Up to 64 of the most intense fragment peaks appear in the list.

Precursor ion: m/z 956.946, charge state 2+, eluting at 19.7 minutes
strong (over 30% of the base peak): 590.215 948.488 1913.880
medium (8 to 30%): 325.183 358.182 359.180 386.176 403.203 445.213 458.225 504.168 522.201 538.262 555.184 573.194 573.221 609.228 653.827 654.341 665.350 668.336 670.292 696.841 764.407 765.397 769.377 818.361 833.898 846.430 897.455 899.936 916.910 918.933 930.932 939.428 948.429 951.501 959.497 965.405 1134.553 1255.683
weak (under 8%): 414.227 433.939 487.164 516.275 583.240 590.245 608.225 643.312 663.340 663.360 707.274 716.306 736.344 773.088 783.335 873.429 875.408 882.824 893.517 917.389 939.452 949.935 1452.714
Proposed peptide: DNFGSSPLM[Oxidation]PSTFLNNR
Chance of being right: 0.90
Chemical formula: C82H125N23O28S
Calculated mass: 1911.8785 Da
Bonds covered: 7 of 16
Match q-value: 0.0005
Protein match: Uncharacterized plasma membrane protein YNL194C (YNL194C, P40169)
Organism: Saccharomyces cerevisiae
Interpreted peaks:
| m/z | ion |
|---|---|
| 948.488 | y8+ |
| 590.215 | b6-H2O+ |
| 403.203 | y3+ |
| 818.361 | b8+ |
| 833.898 | y15-NH3++ |
| 358.182 | internal PLM[Oxidation] |
| 764.407 | y6+ |
| 696.841 | y12++ |
| 948.429 | p-NH3++ |
| 386.176 | y3-NH3+ |
| 445.213 | internal SPLM[Oxidation] |
| 965.405 | b9+ |
| 504.168 | b5-NH3+ |
| 608.225 | b6+ |
| 643.312 | internal PLM[Oxidation]PST |
| 663.360 | y5+ |

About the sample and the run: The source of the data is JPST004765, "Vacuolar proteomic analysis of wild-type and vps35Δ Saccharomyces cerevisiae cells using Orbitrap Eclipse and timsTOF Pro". Taxon: Saccharomyces cerevisiae. The digestion used trypsin.